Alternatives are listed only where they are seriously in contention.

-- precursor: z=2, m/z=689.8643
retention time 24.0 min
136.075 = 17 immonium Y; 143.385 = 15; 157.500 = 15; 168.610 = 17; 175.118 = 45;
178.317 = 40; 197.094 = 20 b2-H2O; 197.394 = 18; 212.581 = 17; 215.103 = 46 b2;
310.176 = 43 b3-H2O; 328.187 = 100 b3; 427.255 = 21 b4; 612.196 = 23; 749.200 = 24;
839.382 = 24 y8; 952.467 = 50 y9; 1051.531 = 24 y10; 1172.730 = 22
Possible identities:
- [+42.0106]-ATLVLDNGAYTAK 90%
Chemical formula: C61H99N15O21
Precursor error: +0.0 ppm
Share of listed intensity explained: 59%
Bond coverage: 4 of 12

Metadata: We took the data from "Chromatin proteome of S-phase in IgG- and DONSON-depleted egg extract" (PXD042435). The sample comes from Xenopus laevis. Digestion enzyme: trypsin. The experiment used Orbitrap Fusion Lumos as its mass spectrometer.